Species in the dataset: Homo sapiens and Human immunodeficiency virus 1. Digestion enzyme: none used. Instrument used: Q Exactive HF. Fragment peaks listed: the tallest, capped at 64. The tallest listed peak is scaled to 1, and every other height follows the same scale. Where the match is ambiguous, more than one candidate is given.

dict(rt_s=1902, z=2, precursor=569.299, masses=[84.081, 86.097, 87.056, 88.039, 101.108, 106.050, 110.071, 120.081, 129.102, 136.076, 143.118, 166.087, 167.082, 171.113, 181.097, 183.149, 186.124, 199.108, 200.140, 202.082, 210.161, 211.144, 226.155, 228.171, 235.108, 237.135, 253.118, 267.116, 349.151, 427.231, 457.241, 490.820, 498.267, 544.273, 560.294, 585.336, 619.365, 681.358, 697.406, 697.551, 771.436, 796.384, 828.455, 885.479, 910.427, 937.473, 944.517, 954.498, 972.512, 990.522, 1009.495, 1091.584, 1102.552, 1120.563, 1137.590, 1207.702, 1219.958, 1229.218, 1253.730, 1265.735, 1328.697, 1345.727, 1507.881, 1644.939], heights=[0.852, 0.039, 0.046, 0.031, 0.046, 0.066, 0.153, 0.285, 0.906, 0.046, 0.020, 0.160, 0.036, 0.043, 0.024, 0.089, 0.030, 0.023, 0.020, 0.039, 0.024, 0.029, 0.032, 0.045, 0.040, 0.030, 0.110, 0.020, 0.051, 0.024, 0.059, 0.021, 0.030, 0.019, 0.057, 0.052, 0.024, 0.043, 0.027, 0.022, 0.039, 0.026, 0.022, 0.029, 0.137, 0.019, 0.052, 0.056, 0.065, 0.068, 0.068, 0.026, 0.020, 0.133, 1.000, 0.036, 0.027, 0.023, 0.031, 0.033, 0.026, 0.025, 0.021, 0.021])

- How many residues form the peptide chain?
  11 residues.

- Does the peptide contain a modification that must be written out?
  No, none to report.

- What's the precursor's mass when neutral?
  Neutral mass = 2 × (m/z − 1.00728) = 1136.583 Da.

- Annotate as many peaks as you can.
  166.087,y1 +F
253.118,y2 +S
681.358,y7
796.384,y8 +D
910.427,y9 +N
1009.495,y10 +V
228.171,b2 +KV
457.241,b4 +ND
585.336,b5 +K
771.436,b7 +SV
828.455,b8 +G
885.479,b9 +G
972.512,b10 +S
235.108,y2-H2O
349.151,y4-H2O
210.161,b2-H2O
211.144,b2-NH3
954.498,b10-H2O
101.108,a1
944.517,a10
560.294,prec-H2O++
1137.590,prec
202.082,GGS internal
84.081,Imm-K-NH3
87.056,Imm-N
88.039,Imm-D
120.081,Imm-F

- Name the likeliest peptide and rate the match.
  KVNDKSVGGSF
Match probability: 0.99
Alternatives: none